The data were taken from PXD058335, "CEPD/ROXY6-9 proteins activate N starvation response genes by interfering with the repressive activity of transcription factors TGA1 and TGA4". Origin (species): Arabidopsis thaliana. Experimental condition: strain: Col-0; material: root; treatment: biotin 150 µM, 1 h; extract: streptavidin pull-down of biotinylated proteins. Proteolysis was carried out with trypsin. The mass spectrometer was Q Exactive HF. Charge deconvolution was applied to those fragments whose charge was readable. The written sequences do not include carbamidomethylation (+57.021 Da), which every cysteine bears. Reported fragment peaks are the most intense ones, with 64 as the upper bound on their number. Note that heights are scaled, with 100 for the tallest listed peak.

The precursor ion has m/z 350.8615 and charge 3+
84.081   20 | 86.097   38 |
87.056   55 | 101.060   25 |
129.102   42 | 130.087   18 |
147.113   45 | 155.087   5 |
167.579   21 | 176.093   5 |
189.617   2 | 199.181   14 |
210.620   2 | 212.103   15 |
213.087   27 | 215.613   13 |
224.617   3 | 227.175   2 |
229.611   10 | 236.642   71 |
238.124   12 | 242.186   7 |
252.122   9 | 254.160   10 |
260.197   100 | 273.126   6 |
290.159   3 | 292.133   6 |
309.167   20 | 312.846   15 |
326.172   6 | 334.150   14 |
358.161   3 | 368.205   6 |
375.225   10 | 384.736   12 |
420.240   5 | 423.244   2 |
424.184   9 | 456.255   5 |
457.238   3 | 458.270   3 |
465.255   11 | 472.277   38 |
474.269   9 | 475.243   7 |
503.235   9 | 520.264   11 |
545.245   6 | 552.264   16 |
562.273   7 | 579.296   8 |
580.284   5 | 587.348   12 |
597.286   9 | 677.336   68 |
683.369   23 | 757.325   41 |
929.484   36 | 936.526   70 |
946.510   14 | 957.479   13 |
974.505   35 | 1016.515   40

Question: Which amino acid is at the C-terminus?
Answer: Lysine, K.

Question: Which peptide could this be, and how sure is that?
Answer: {"NPRPNPDIK": "firm"}

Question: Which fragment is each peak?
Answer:
84.081 imm K-NH3
86.097 imm L/I
87.056 a1
129.102 y1-H2O
130.087 y1-NH3
147.113 y1
176.093 b3-NH3 2+
212.103 b2
213.087 PD internal
224.617 b4-NH3 2+
236.642 y4 2+
242.186 y2-H2O
254.160 PR internal
260.197 y2
312.846 y8 3+
326.172 PDI internal
368.205 b3
375.225 y3
420.240 y7 2+
424.184 PNPD internal
465.255 b4
472.277 y4
562.273 b5-NH3
579.296 b5
677.336 PRPNPD internal
683.369 y6
936.526 y8